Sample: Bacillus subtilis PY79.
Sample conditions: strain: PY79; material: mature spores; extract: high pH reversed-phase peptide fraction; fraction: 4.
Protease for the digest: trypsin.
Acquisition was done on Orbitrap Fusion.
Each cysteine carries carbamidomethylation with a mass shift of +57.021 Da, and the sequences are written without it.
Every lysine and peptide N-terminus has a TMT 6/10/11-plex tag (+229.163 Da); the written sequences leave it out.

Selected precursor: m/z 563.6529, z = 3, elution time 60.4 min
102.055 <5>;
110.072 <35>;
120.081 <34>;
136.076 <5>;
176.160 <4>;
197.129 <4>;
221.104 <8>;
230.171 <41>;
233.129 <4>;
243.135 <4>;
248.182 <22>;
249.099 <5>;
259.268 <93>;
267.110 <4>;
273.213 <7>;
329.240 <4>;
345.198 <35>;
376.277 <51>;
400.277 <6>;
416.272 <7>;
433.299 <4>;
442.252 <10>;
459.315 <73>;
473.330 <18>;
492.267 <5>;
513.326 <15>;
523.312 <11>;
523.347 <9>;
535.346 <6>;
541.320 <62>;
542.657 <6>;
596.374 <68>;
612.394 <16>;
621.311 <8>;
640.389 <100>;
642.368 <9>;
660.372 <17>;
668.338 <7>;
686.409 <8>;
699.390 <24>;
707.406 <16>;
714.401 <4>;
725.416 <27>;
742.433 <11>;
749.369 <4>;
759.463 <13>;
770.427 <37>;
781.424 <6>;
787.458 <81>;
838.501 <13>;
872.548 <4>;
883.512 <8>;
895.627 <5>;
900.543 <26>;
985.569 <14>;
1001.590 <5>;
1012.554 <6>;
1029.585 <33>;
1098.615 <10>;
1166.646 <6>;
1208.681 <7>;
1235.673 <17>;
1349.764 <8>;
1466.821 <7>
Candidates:
1. DPVVFLEHM(+15.99)K (very strong, 99%)
PTMs: oxidation on M9 | Elemental formula: C72[13C]8H127N15[15N]2O20S | Calculated monoisotopic mass: 1687.9373 Da | Mass error: -0.3 ppm | Explained intensity: 67% | Bonds covered: 9 of 9 | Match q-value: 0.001 | Protein match: Pyruvate dehydrogenase E1 component subunit beta (pdhB, P21882) | Organism: Bacillus subtilis | Cleavage: one end was not made by the enzyme
Ions assigned:
102.055 Imm-E
110.072 Imm-H
120.081 Imm-F
197.129 PV internal
230.171 intact tag
243.135 LE internal
249.099 EH-H2O internal
267.110 EH internal
345.198 b1
376.277 y1
442.252 b2
459.315 y2-CH4SO
513.326 a3
523.312 y2
541.320 b3
596.374 y3-CH4SO
612.394 a4
640.389 b4
660.372 y3
725.416 y4-CH4SO
759.463 a5
787.458 b5
838.501 y5-CH4SO
872.548 a6
900.543 b6
985.569 y6-CH4SO
1001.590 a7
1029.585 b7
1166.646 b8